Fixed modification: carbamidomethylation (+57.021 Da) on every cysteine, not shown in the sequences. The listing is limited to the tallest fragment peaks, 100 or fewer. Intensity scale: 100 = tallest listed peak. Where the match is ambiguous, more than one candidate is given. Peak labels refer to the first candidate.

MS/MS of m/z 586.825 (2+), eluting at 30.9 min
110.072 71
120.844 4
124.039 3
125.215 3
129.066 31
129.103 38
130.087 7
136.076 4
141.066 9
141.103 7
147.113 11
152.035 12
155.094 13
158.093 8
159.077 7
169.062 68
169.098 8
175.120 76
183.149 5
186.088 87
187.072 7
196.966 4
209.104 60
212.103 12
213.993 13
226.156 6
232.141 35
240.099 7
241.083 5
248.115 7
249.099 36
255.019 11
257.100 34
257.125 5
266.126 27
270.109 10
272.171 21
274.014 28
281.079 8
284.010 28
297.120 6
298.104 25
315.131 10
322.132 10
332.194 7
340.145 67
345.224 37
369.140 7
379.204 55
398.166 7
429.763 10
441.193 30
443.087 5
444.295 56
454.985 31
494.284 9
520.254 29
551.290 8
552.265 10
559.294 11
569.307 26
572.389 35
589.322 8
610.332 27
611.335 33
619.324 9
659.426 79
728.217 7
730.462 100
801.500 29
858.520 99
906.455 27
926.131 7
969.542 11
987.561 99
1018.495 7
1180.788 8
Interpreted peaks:
y1 +R 175.120
y2 +G 232.141
y3 +L 345.224
y4 +V 444.295
y5 +K 572.389
y6 +S 659.426
y7 +A 730.462
y8 +A 801.500
y9 +G 858.520
y9^2+ 429.763
y10 +E 987.561
y10^2+ 494.284
b2 +GQ 186.088
b3 +E 315.131
y10-H2O 969.542
b2-NH3 169.062
b3-H2O 297.120
b3-NH3 298.104
a2 158.093
internal-GA 129.066
internal-AS-H2O 141.066
internal-AS 159.077
internal-EG 187.072
Candidate peptides:
1. GQEGAASKVLGR: almost certain, 99%
Chemical formula: C48H85N17O17
Organism: Homo sapiens
Stretches of unproven order: G1-Q2

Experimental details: The sample was taken from Homo sapiens. Peptides were produced with trypsin as the protease. Fragmentation | HCD.